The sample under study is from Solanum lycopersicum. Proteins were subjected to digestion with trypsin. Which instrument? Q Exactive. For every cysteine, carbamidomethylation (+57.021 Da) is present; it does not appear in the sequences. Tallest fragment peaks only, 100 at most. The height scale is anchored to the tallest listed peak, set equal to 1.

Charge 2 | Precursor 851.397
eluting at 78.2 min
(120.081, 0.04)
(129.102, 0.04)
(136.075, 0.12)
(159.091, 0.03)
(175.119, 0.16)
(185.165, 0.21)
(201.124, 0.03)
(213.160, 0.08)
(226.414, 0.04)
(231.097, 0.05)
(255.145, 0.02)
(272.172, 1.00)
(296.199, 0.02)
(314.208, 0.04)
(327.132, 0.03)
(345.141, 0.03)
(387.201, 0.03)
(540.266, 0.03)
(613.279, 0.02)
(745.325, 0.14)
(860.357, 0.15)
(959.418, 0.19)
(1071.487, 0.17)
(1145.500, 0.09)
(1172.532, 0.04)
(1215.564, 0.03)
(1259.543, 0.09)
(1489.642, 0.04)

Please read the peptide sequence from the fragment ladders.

The precursor ion at m/z 851.397 carries charge 2+, so its neutral mass is 1700.779 Da.

The y-ion series, read from the C-terminus, with a start of 19.018 (water plus a proton):
y1 175.119: +156.101 = R
y2 272.172: +97.053 = P
y3 387.201: +115.029 = D
y? 745.325: +358.124 = an open gap
y? 860.357: +115.032 = D
y? 959.418: +99.061 = V
y? 1145.500: +186.082 = W
y? 1259.543: +114.043 = N
y? 1489.642: +230.099 = a gap that could be E + T, or M + V
Delta (MH+ - last y): 212.14 = a gap that could be L/I + V

b series, read from the N-terminus, beginning at a proton (1.007):
b2 213.160: +212.153 = a gap that could be L/I + V
b3 314.208: +101.048 = T

Across the two ladders, b 314.208 to the complement of y 1259.543: 129.04 = E

These singly charged ions give only part of the sequence: <212.153>TENWVD<358.124>DPR.

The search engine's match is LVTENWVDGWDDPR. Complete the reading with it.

212.153 = LV (calculated 212.152)
358.124 = GWD (calculated 358.128)
The whole peptide comes to 1700.779 Da, against 1700.779 measured.

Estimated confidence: 0.99
Fragment ions:
- 159.091: imm. W
- 175.119: y1
- 185.165: a2
- 201.124: VT internal
- 213.160: b2
- 231.097: TE internal
- 255.145: y2-NH3
- 272.172: y2
- 296.199: b3-H2O
- 314.208: b3
- 327.132: TEN-H2O internal
- 345.141: TEN internal
- 387.201: y3
- 540.266: b5-NH3
- 745.325: y6
- 860.357: y7
- 959.418: y8
- 1145.500: y9
- 1259.543: y10
- 1489.642: y12